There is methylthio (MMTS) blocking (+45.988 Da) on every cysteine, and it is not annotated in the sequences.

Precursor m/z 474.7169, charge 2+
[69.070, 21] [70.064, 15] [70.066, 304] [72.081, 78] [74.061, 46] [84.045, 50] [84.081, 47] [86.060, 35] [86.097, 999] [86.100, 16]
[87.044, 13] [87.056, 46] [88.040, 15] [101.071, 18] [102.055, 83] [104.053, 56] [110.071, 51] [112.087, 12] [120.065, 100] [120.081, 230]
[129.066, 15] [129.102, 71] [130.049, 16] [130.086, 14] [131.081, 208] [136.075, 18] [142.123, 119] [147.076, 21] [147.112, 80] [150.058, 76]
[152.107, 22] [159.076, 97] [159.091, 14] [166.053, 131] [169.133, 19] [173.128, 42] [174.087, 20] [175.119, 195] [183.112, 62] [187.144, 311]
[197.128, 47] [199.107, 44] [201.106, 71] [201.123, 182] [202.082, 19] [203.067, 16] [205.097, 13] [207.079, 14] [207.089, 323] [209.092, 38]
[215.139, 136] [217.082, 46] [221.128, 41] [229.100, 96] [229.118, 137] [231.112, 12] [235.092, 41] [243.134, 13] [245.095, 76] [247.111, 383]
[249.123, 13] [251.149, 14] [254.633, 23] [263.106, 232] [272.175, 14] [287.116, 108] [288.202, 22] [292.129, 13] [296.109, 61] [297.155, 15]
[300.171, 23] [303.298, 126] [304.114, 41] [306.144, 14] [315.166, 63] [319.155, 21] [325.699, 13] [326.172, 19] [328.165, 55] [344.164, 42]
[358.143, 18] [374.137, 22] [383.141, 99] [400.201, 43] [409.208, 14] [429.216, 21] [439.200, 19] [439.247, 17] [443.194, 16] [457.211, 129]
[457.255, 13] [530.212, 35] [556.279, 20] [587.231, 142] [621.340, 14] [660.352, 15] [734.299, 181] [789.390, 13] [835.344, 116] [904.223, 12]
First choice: ITFGFSCK (prob. 0.99)
Chemical formula: C43H65N9O11S2
Theoretical neutral mass: 947.4245 Da
Matched intensity: 36%
Backbone bonds with an ion: 7 of 7
From protein: MORC family CW-type zinc finger protein 4 (Morc4, Q8BMD7)
Protein positions: 318-325
Order taken from the database: none
Fragment assignments: 147.112 [y1], 296.109 [y2], 383.141 [y3], 530.212 [y4], 587.231 [y5], 734.299 [y6], 835.344 [y7], 215.139 [b2], 129.102 [y1-H2O], 130.086 [y1-NH3], 197.128 [b2-H2O], 187.144 [a2], 292.129 [int. GFS], 306.144 [int. TFG], 439.200 [int. FGFS], 74.061 [Imm-T], 84.081 [Imm-K-NH3], 86.097 [Imm-L/I], 120.081 [Imm-F]

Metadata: The analysed material came from Mus musculus. Experimental condition: strain: TSGFP trophoblast stem cell line; material: trophoblast stem cells; genotype: Tbl1x-3xFlag overexpression; treatment: PD0325901; dose: 3 µM; extract: anti-FLAG co-immunoprecipitation of nuclear extract, on-bead digest; method: Q Exactive HF. Digestion enzyme: trypsin. Fragmentation used: HCD.